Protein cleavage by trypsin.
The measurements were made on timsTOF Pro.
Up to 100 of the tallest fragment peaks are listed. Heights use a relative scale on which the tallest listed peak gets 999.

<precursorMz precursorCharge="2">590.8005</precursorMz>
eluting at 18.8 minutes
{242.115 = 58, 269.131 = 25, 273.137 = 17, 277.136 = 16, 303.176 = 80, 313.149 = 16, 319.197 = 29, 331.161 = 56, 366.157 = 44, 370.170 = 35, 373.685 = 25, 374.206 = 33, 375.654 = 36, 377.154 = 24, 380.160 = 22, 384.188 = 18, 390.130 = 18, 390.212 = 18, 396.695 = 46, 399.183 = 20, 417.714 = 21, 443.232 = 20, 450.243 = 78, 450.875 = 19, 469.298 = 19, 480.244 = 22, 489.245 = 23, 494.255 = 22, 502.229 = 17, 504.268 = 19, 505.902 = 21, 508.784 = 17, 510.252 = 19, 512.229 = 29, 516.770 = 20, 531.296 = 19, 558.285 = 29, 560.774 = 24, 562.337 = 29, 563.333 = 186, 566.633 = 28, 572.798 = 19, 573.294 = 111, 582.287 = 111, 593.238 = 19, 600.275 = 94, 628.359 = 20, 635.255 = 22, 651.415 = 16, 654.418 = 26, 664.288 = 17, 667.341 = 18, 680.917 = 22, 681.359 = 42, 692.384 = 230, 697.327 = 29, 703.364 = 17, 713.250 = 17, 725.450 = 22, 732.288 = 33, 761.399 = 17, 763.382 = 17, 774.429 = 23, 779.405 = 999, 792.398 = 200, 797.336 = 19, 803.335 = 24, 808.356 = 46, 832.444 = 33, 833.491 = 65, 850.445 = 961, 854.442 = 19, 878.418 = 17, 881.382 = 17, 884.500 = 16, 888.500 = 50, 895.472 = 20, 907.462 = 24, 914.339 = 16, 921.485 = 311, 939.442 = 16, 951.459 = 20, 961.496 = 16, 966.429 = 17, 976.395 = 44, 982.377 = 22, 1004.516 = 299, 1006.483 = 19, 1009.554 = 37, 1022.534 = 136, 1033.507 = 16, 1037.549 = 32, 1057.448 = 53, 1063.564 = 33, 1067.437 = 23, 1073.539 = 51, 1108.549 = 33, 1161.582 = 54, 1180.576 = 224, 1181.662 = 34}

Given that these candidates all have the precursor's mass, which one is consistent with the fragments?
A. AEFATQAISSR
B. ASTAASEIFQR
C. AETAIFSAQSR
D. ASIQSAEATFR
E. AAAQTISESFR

It is B, ASTAASEIFQR. Matched b and y ions: 1 for A, 12 for B, 2 for C, 3 for D and 3 for E.

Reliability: very high
Ions assigned:
mz,ion
242.115,b3-H2O
303.176,y2
313.149,b4-H2O
331.161,b4
384.188,b5-H2O
390.212,y6(2+)
450.243,y3
563.333,y4
582.287,p-NH3(2+)
692.384,y5
761.399,y6-H2O
779.405,y6
832.444,y7-H2O
850.445,y7
878.418,b9
921.485,y8
1004.516,y9-H2O
1006.483,b10
1022.534,y9